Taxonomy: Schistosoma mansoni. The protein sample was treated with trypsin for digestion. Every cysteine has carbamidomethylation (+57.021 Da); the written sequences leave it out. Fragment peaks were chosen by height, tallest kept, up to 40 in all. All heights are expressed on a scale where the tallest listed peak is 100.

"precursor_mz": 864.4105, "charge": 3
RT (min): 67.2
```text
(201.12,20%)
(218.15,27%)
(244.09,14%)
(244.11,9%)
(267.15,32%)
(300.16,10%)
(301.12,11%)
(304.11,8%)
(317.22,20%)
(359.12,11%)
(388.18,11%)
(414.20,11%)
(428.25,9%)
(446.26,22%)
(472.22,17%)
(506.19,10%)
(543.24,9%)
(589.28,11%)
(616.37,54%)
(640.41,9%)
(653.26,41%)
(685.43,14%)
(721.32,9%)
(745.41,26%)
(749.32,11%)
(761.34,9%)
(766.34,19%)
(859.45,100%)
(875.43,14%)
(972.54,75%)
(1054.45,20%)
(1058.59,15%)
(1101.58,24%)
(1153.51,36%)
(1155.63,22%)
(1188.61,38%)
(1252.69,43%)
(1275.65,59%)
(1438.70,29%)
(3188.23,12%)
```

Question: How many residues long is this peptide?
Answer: 23 residues.

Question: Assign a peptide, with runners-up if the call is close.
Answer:
1) FFDNEISSNVYSSEINEGLEVAK (confidence 99%)

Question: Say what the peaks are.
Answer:
| m/z | ion |
|---|---|
| 201.12 | y2-NH3 |
| 218.15 | y2 |
| 244.09 | int(NE) |
| 267.15 | a2 |
| 300.16 | int(EGL) |
| 301.12 | int(NEG) |
| 304.11 | int(SSE) |
| 317.22 | y3 |
| 359.12 | int(DNE) |
| 388.18 | int(SSNV) |
| 414.20 | int(INEG) |
| 428.25 | y4-H2O |
| 446.26 | y4 |
| 506.19 | int(FDNE) |
| 616.37 | y6 |
| 653.26 | b5 |
| 745.41 | y7 |
| 749.32 | b6-NH3 |
| 766.34 | b6 |
| 859.45 | y8 |
| 972.54 | y9 |
| 1054.45 | b9 |
| 1101.58 | y10 |
| 1153.51 | b10 |
| 1188.61 | y11 |
| 1275.65 | y12 |
| 1438.70 | y13 |

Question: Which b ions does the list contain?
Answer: b5, b6, b9 and b10.

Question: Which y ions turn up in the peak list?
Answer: y2, y3, y4, y6, y7, y8, y9, y10, y11, y12 and y13.